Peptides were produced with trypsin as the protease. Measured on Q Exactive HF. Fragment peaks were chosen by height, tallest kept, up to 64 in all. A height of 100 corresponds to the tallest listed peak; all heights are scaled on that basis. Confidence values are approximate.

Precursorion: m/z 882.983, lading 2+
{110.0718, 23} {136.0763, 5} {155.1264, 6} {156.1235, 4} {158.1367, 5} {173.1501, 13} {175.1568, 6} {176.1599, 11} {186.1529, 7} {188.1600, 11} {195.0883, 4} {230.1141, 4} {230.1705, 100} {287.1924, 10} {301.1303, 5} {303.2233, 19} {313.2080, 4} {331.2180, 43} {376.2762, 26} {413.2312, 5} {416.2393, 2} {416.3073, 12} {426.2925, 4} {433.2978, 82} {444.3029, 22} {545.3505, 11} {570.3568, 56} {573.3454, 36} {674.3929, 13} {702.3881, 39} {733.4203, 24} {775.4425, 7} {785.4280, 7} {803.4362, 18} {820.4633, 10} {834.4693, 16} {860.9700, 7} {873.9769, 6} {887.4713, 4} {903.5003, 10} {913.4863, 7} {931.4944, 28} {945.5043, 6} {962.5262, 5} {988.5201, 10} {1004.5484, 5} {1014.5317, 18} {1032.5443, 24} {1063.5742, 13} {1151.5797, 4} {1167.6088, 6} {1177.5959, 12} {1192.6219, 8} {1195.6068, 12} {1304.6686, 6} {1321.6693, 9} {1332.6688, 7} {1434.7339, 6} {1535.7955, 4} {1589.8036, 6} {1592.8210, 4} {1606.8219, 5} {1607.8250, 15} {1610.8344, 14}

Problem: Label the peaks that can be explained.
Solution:
- y1 +K[TMT6plex], 376.2762
- y2 +G, 433.2978
- y3 +H, 570.3568
- y4 +Y, 733.4203
- y5 +T, 834.4693
- y6 +Q, 962.5262
- y7 +T, 1063.5742
- y8 +E, 1192.6219
- y9 +E, 1321.6693
- y10 +L, 1434.7339
- b1 +[TMT6plex]-T, 331.2180
- b2 +L, 444.3029
- b3 +E, 573.3454
- b4 +E, 702.3881
- b5 +T, 803.4362
- b6 +Q, 931.4944
- b7 +T, 1032.5443
- b8 +Y, 1195.6068
- b9 +H, 1332.6688
- y6-NH3, 945.5043
- b2-H2O, 426.2925
- b5-H2O, 785.4280
- b6-H2O, 913.4863
- b7-H2O, 1014.5317
- b8-H2O, 1177.5959
- a1, 303.2233
- a2, 416.3073
- a3, 545.3505
- a4, 674.3929
- a5, 775.4425
- a6, 903.5003
- a7, 1004.5484
- a8, 1167.6088
- a9, 1304.6686
- prec-H2O²⁺, 873.9769
- int HG, 195.0883
- int TQ, 230.1141
- int YH, 301.1303
- immonium H, 110.0718
- immonium Y, 136.0763
- whole tag, 230.1705

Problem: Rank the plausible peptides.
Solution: [TMT6plex]-TLEETQTYHGK[TMT6plex] [99%]

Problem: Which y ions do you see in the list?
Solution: y1, y2, y3, y4, y5, y6, y7, y8, y9 and y10.